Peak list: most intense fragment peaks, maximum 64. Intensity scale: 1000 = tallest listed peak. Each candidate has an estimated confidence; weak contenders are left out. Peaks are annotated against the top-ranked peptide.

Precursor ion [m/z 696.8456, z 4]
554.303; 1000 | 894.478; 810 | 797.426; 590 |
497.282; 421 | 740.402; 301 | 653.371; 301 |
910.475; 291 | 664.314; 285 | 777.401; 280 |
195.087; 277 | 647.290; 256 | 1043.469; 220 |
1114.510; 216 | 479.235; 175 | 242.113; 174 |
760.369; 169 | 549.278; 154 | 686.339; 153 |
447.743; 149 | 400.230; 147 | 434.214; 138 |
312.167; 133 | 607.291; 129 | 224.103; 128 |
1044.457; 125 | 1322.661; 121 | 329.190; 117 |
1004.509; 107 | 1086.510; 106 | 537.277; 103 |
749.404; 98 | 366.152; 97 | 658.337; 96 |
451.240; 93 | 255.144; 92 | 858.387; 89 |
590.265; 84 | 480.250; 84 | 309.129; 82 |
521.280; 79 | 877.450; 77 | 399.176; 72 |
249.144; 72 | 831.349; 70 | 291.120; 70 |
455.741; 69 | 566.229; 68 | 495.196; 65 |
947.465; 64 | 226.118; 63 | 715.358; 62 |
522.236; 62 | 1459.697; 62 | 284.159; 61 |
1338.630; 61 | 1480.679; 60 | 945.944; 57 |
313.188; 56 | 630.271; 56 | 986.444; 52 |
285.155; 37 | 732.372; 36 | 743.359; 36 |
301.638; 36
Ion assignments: y3 at 329.190; y4 at 400.230; y5 at 497.282; y5(2+) at 249.144; y6 at 554.303; y7 at 653.371; y8 at 740.402; y9 at 797.426; y10 at 894.478; y10(2+) at 447.743; y16 at 1459.697; b2 at 195.087; b3 at 309.129; b4 at 366.152; b5 at 479.235; b6 at 607.291; b7 at 664.314; b8 at 777.401; b10 at 947.465; b16(2+) at 760.369; b20(2+) at 945.944; y2-NH3 at 255.144; y3-NH3 at 312.167; y5-NH3 at 480.250; y6-NH3 at 537.277; y10-NH3 at 877.450; b3-H2O at 291.120; b6-NH3 at 590.265; b7-NH3 at 647.290; a5 at 451.240; a8 at 749.404; int. PGS-H2O at 224.103; int. GAP at 226.118; int. PGS at 242.113; int. GLP[Oxidation] at 284.159; int. NGL at 285.155; int. P[Oxidation]GIAGH at 549.278
Hits:
* GHNGLQGLP[Oxidation]GIAGHHGDQGAPGSVGPAGPR, probability 0.75

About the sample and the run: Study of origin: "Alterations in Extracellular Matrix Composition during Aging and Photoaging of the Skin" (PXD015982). The specimen is from Homo sapiens. The study examines how intrinsic aging and photoaging change the proteomic composition of the human dermal extracellular matrix. Skin from six donors in two groups (likely young and aged) was sampled at the hip, the inner arm (sun-protected) and the forearm (sun-exposed). Each sample was split into sequential cellular, soluble ECM and insoluble ECM fractions, which were analysed separately. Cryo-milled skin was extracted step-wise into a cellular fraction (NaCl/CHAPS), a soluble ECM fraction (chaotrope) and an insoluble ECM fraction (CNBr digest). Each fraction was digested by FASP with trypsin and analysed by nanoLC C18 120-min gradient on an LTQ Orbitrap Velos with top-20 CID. The sample: material: skin, hip; extract: insoluble ECM fraction (CNBr digest). The peptides come from proteins digested with trypsin. Acquired on LTQ Orbitrap Velos.